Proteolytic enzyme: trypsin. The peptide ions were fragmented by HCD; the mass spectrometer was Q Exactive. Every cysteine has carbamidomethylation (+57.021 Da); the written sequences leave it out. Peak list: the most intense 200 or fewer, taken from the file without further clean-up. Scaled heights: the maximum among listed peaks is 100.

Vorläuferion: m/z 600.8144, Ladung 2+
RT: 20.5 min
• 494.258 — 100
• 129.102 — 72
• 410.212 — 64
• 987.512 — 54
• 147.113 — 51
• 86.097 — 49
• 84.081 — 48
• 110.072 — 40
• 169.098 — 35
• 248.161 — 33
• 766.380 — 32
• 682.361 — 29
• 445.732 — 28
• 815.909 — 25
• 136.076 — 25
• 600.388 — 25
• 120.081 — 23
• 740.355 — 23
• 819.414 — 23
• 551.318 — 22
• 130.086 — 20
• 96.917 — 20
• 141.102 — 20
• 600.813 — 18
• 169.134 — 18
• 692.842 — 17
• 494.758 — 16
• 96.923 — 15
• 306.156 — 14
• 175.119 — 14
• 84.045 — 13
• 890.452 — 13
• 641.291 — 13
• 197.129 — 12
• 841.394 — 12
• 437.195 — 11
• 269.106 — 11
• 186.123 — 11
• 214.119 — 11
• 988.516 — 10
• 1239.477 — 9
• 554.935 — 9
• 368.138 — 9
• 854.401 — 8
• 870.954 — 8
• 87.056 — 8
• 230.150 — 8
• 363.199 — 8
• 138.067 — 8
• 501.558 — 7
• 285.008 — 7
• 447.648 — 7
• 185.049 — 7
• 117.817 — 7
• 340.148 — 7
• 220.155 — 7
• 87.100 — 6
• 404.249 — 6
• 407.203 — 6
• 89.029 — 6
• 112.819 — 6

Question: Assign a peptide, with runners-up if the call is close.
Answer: GGVPAHMFGVTK (confidence 0.99)

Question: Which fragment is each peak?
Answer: 84.08 -> K-NH3 immonium; 87.06 -> a2; 110.07 -> H immonium; 120.08 -> F immonium; 129.10 -> y1-H2O; 130.09 -> y1-NH3; 141.10 -> internal PA-CO; 147.11 -> y1; 169.10 -> internal PA; 169.13 -> internal VP-CO; 186.12 -> a3; 197.13 -> internal VP; 214.12 -> b3; 230.15 -> y2-H2O; 248.16 -> y2; 269.11 -> internal HM; 306.16 -> internal PAH; 404.25 -> y4; 410.21 -> y7++; 437.20 -> internal PAHM; 445.73 -> y8++; 494.26 -> y9++; 494.76 -> y9++ 13C; 551.32 -> y5; 600.81 -> precursor++; 641.29 -> internal PAHMFG; 682.36 -> y6; 819.41 -> y7; 854.40 -> b9; 890.45 -> y8; 987.51 -> y9; 988.52 -> y9 13C

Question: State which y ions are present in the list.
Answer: y1, y2, y4, y5, y6, y7, y8 and y9.

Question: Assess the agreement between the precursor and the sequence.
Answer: The calculated m/z is 600.8133, so the error is +1.8 ppm.